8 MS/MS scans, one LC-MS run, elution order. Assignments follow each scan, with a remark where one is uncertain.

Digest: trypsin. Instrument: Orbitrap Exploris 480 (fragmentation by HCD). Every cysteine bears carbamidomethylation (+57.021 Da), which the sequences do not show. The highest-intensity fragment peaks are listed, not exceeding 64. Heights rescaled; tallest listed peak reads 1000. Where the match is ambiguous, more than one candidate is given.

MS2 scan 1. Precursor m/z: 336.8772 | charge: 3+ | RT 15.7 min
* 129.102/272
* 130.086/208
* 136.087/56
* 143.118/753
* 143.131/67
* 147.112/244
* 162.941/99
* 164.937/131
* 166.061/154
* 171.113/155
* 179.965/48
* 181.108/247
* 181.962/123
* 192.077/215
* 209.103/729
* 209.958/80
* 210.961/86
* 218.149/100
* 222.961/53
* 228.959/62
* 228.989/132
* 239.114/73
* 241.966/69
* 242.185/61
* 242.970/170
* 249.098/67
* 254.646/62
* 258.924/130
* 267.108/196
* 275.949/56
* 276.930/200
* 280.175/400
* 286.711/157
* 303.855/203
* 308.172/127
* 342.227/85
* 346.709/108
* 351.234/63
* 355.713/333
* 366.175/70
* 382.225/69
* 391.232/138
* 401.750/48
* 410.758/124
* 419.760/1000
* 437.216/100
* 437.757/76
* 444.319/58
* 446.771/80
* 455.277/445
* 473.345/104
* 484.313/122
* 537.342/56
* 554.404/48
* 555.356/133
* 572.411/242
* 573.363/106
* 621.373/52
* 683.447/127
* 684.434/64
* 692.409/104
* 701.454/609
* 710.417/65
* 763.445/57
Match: VAHEVK[+14.0157]IAK
Est. probability: 0.85
Backbone bonds with an ion: 7 of 8 | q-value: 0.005 | Residues whose order the peaks leave open: K6-I7
What each peak is:
* 129.102/272 "y1-H2O"
* 130.086/208 "y1-NH3"
* 136.087/56 "?"
* 143.118/753 "a2"
* 143.131/67 "?"
* 147.112/244 "y1"
* 162.941/99 "?"
* 164.937/131 "?"
* 166.061/154 "?"
* 171.113/155 "b2"
* 179.965/48 "?"
* 181.108/247 "internal-AH-CO"
* 181.962/123 "?"
* 192.077/215 "?"
* 209.103/729 "internal-AH"
* 209.958/80 "?"
* 210.961/86 "?"
* 218.149/100 "y2"
* 222.961/53 "?"
* 228.959/62 "?"
* 228.989/132 "?"
* 239.114/73 "internal-HE-CO"
* 241.966/69 "?"
* 242.185/61 "internal-VK[+14.0157]"
* 242.970/170 "?"
* 249.098/67 "internal-HE-H2O"
* 254.646/62 "?"
* 258.924/130 "?"
* 267.108/196 "internal-HE"
* 275.949/56 "?"
* 276.930/200 "?"
* 280.175/400 "a3"
* 286.711/157 "y5²⁺"
* 303.855/203 "y8³⁺"
* 308.172/127 "b3"
* 342.227/85 "y6-H2O²⁺"
* 346.709/108 "?"
* 351.234/63 "y6²⁺"
* 355.713/333 "?"
* 366.175/70 "internal-HEV"
* 382.225/69 "?"
* 391.232/138 "?"
* 401.750/48 "?"
* 410.758/124 "y7-H2O²⁺"
* 419.760/1000 "y7²⁺"
* 437.216/100 "b4"
* 437.757/76 "?"
* 444.319/58 "?"
* 446.771/80 "y8-NH3²⁺"
* 455.277/445 "y8²⁺"
* 473.345/104 "y4"
* 484.313/122 "internal-EVK[+14.0157]I"
* 537.342/56 "?"
* 554.404/48 "?"
* 555.356/133 "?"
* 572.411/242 "y5"
* 573.363/106 "?"
* 621.373/52 "?"
* 683.447/127 "y6-H2O"
* 684.434/64 "y6-NH3"
* 692.409/104 "?"
* 701.454/609 "y6"
* 710.417/65 "?"
* 763.445/57 "?"

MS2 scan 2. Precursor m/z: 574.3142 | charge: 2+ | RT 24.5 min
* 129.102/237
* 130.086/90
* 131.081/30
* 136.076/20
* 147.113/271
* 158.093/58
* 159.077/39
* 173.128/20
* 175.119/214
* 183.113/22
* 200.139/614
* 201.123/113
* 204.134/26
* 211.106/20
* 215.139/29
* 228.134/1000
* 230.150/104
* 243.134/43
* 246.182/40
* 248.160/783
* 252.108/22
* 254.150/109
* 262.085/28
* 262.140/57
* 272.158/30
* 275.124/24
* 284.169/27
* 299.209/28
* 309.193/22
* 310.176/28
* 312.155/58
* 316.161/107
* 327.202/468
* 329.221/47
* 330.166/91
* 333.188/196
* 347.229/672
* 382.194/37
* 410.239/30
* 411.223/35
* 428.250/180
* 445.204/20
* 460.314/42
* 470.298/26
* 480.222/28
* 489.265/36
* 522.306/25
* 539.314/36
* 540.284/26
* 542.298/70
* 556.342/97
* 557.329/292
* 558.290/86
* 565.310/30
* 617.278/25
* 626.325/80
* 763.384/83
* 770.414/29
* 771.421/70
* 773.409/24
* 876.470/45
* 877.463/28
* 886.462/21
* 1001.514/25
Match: GTILHHNLDK
Est. probability: 0.90
Backbone bonds with an ion: 8 of 9 | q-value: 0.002 | Residues whose order the peaks leave open: G1-T2
What each peak is:
* 129.102/237 "y1-H2O"
* 130.086/90 "y1-NH3"
* 131.081/30 "a2"
* 136.076/20 "?"
* 147.113/271 "y1"
* 158.093/58 "?"
* 159.077/39 "b2"
* 173.128/20 "?"
* 175.119/214 "?"
* 183.113/22 "?"
* 200.139/614 "?"
* 201.123/113 "?"
* 204.134/26 "?"
* 211.106/20 "?"
* 215.139/29 "?"
* 228.134/1000 "?"
* 230.150/104 "?"
* 243.134/43 "?"
* 246.182/40 "?"
* 248.160/783 "?"
* 252.108/22 "?"
* 254.150/109 "b3-H2O"
* 262.085/28 "?"
* 262.140/57 "y2"
* 272.158/30 "b3"
* 275.124/24 "?"
* 284.169/27 "?"
* 299.209/28 "?"
* 309.193/22 "?"
* 310.176/28 "?"
* 312.155/58 "?"
* 316.161/107 "?"
* 327.202/468 "?"
* 329.221/47 "?"
* 330.166/91 "?"
* 333.188/196 "?"
* 347.229/672 "?"
* 382.194/37 "y6²⁺"
* 410.239/30 "?"
* 411.223/35 "?"
* 428.250/180 "?"
* 445.204/20 "?"
* 460.314/42 "?"
* 470.298/26 "?"
* 480.222/28 "?"
* 489.265/36 "y4"
* 522.306/25 "b5"
* 539.314/36 "?"
* 540.284/26 "?"
* 542.298/70 "?"
* 556.342/97 "?"
* 557.329/292 "?"
* 558.290/86 "?"
* 565.310/30 "prec-H2O²⁺"
* 617.278/25 "?"
* 626.325/80 "y5"
* 763.384/83 "y6"
* 770.414/29 "?"
* 771.421/70 "?"
* 773.409/24 "b7"
* 876.470/45 "y7"
* 877.463/28 "?"
* 886.462/21 "?"
* 1001.514/25 "b9"

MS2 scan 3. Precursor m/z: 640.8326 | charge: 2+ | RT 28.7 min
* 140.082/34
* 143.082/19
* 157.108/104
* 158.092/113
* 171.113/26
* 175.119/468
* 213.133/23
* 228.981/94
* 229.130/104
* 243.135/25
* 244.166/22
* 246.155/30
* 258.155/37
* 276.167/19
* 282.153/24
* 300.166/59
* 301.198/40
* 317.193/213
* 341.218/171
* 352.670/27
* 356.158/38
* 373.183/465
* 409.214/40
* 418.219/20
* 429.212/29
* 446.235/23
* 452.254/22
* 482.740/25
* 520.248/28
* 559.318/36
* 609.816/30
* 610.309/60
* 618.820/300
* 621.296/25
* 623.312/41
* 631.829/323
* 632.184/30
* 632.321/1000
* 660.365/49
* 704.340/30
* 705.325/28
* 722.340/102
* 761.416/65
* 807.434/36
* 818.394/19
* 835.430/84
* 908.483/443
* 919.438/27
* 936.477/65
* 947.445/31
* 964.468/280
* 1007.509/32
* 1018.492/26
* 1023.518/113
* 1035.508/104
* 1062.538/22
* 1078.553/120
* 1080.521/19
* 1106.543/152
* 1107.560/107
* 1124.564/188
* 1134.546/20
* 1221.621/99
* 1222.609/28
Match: none found

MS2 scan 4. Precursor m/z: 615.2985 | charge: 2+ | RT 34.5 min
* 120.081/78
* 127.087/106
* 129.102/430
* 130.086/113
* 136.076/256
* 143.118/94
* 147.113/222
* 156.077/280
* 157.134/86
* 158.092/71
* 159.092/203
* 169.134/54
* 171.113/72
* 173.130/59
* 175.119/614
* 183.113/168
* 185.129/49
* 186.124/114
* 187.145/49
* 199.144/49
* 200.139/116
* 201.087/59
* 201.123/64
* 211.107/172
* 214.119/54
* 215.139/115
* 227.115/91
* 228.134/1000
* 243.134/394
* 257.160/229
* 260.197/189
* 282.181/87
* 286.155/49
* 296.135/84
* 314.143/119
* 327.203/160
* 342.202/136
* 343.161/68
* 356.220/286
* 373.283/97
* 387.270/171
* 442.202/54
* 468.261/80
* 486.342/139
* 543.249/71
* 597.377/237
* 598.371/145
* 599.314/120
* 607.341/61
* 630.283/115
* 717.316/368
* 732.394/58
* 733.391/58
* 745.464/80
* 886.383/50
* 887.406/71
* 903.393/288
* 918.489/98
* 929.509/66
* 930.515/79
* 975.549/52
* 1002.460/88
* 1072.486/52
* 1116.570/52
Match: LNVWSSTQSAH
Est. probability: 0.99
Backbone bonds with an ion: 9 of 10 | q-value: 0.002 | Residues whose order the peaks leave open: L1-N2
What each peak is:
* 120.081/78 "?"
* 127.087/106 "?"
* 129.102/430 "?"
* 130.086/113 "?"
* 136.076/256 "?"
* 143.118/94 "?"
* 147.113/222 "?"
* 156.077/280 "y1"
* 157.134/86 "?"
* 158.092/71 "?"
* 159.092/203 "immonium W"
* 169.134/54 "?"
* 171.113/72 "?"
* 173.130/59 "?"
* 175.119/614 "?"
* 183.113/168 "?"
* 185.129/49 "?"
* 186.124/114 "?"
* 187.145/49 "?"
* 199.144/49 "?"
* 200.139/116 "a2"
* 201.087/59 "?"
* 201.123/64 "?"
* 211.107/172 "b2-NH3"
* 214.119/54 "?"
* 215.139/115 "?"
* 227.115/91 "y2"
* 228.134/1000 "b2"
* 243.134/394 "?"
* 257.160/229 "?"
* 260.197/189 "?"
* 282.181/87 "?"
* 286.155/49 "?"
* 296.135/84 "y3-H2O"
* 314.143/119 "y3"
* 327.203/160 "b3"
* 342.202/136 "?"
* 343.161/68 "?"
* 356.220/286 "?"
* 373.283/97 "?"
* 387.270/171 "?"
* 442.202/54 "y4"
* 468.261/80 "?"
* 486.342/139 "?"
* 543.249/71 "y5"
* 597.377/237 "?"
* 598.371/145 "?"
* 599.314/120 "?"
* 607.341/61 "?"
* 630.283/115 "y6"
* 717.316/368 "y7"
* 732.394/58 "?"
* 733.391/58 "?"
* 745.464/80 "?"
* 886.383/50 "?"
* 887.406/71 "?"
* 903.393/288 "y8"
* 918.489/98 "?"
* 929.509/66 "?"
* 930.515/79 "?"
* 975.549/52 "?"
* 1002.460/88 "y9"
* 1072.486/52 "?"
* 1116.570/52 "?"

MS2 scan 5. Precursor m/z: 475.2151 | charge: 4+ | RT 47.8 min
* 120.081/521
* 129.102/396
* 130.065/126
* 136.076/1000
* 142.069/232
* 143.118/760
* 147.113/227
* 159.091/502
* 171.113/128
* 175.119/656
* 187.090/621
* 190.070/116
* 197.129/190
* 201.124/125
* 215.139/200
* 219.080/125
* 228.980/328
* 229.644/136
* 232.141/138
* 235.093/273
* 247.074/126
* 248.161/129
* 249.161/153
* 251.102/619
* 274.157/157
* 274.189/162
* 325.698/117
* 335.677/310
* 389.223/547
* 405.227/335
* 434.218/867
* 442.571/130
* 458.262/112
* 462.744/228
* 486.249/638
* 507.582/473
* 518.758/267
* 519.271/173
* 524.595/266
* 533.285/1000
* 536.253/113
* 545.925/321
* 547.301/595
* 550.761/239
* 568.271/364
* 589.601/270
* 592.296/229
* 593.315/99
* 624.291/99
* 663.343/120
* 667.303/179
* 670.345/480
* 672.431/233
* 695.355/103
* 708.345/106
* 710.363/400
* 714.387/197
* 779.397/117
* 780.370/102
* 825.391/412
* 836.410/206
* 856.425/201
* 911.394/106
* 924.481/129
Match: MMDMK[+14.0157]FPM[+15.9949]WHQMVR
Est. probability: 0.60
Next best: MMD[+14.0157]MKFPM[+15.9949]WHQMVR [0.20]
Same sequence; the site is what is uncertain.
What each peak is, taking the likeliest candidate:
* 120.081/521 "immonium F"
* 129.102/396 "?"
* 130.065/126 "?"
* 136.076/1000 "?"
* 142.069/232 "?"
* 143.118/760 "?"
* 147.113/227 "?"
* 159.091/502 "immonium W"
* 171.113/128 "?"
* 175.119/656 "y1"
* 187.090/621 "?"
* 190.070/116 "?"
* 197.129/190 "?"
* 201.124/125 "?"
* 215.139/200 "?"
* 219.080/125 "?"
* 228.980/328 "?"
* 229.644/136 "?"
* 232.141/138 "?"
* 235.093/273 "a2"
* 247.074/126 "?"
* 248.161/129 "?"
* 249.161/153 "?"
* 251.102/619 "?"
* 274.157/157 "?"
* 274.189/162 "y2"
* 325.698/117 "?"
* 335.677/310 "y5²⁺"
* 389.223/547 "?"
* 405.227/335 "y3"
* 434.218/867 "?"
* 442.571/130 "?"
* 458.262/112 "?"
* 462.744/228 "?"
* 486.249/638 "?"
* 507.582/473 "y11³⁺"
* 518.758/267 "y8-CH4SO²⁺"
* 519.271/173 "?"
* 524.595/266 "?"
* 533.285/1000 "y4"
* 536.253/113 "internal-DMK[+14.0157]F"
* 545.925/321 "y12³⁺"
* 547.301/595 "?"
* 550.761/239 "y8²⁺"
* 568.271/364 "?"
* 589.601/270 "y13³⁺"
* 592.296/229 "y9-CH4SO²⁺"
* 593.315/99 "?"
* 624.291/99 "y9²⁺"
* 663.343/120 "?"
* 667.303/179 "?"
* 670.345/480 "y5"
* 672.431/233 "?"
* 695.355/103 "y10²⁺"
* 708.345/106 "?"
* 710.363/400 "?"
* 714.387/197 "?"
* 779.397/117 "?"
* 780.370/102 "?"
* 825.391/412 "?"
* 836.410/206 "?"
* 856.425/201 "y6"
* 911.394/106 "?"
* 924.481/129 "?"

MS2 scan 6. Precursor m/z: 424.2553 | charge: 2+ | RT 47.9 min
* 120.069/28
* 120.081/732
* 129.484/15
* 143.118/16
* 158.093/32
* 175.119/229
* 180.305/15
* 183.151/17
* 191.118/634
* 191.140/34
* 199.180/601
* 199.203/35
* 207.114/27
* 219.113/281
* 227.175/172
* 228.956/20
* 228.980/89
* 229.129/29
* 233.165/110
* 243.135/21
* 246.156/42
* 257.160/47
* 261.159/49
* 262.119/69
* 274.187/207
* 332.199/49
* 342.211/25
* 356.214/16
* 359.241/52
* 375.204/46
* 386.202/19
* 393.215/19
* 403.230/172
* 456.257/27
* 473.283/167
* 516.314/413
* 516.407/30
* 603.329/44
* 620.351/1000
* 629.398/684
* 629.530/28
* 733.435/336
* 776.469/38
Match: unidentified

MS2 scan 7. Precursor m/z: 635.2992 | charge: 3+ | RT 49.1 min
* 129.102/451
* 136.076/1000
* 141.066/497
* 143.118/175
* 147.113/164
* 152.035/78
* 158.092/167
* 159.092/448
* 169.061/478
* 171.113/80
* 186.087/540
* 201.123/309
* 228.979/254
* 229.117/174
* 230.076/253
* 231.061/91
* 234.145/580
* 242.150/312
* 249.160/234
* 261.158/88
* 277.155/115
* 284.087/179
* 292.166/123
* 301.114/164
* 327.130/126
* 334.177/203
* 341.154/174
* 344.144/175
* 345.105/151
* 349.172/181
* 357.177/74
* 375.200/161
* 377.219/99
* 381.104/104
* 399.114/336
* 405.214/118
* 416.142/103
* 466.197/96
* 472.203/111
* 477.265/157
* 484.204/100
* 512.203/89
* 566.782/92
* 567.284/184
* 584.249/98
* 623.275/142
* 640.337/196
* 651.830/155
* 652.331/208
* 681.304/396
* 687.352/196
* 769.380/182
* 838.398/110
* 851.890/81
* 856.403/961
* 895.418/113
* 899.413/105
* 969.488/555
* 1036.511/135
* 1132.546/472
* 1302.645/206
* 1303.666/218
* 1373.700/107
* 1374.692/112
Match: ISAVSKDFGMWPGYCGK picked at isotope +1
Est. probability: 0.75
What each peak is:
* 129.102/451 "y1-H2O"
* 136.076/1000 "immonium Y"
* 141.066/497 "?"
* 143.118/175 "?"
* 147.113/164 "y1"
* 152.035/78 "?"
* 158.092/167 "?"
* 159.092/448 "immonium W"
* 169.061/478 "?"
* 171.113/80 "?"
* 186.087/540 "?"
* 201.123/309 "b2"
* 228.979/254 "?"
* 229.117/174 "?"
* 230.076/253 "?"
* 231.061/91 "?"
* 234.145/580 "?"
* 242.150/312 "?"
* 249.160/234 "?"
* 261.158/88 "?"
* 277.155/115 "?"
* 284.087/179 "?"
* 292.166/123 "?"
* 301.114/164 "?"
* 327.130/126 "?"
* 334.177/203 "?"
* 341.154/174 "y6²⁺"
* 344.144/175 "?"
* 345.105/151 "?"
* 349.172/181 "?"
* 357.177/74 "?"
* 375.200/161 "?"
* 377.219/99 "?"
* 381.104/104 "?"
* 399.114/336 "?"
* 405.214/118 "?"
* 416.142/103 "?"
* 466.197/96 "?"
* 472.203/111 "internal-GMWP"
* 477.265/157 "?"
* 484.204/100 "?"
* 512.203/89 "?"
* 566.782/92 "?"
* 567.284/184 "?"
* 584.249/98 "y5"
* 623.275/142 "?"
* 640.337/196 "?"
* 651.830/155 "?"
* 652.331/208 "?"
* 681.304/396 "y6"
* 687.352/196 "?"
* 769.380/182 "?"
* 838.398/110 "?"
* 851.890/81 "y15²⁺"
* 856.403/961 "?"
* 895.418/113 "?"
* 899.413/105 "?"
* 969.488/555 "?"
* 1036.511/135 "b10"
* 1132.546/472 "?"
* 1302.645/206 "?"
* 1303.666/218 "?"
* 1373.700/107 "?"
* 1374.692/112 "?"

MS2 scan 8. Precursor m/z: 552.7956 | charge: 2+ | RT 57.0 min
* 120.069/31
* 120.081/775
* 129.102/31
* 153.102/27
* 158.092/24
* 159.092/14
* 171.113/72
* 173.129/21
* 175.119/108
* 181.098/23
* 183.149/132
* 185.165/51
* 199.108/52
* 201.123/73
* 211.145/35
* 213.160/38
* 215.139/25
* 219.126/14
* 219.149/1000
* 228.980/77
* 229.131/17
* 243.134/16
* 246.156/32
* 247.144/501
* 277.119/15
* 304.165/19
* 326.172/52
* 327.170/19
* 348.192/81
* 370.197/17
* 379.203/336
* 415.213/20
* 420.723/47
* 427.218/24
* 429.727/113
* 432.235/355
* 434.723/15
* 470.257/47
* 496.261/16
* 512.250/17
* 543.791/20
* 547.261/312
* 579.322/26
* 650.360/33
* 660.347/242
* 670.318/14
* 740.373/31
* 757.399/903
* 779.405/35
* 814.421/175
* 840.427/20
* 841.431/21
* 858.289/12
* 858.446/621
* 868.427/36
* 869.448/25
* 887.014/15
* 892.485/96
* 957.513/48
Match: unknown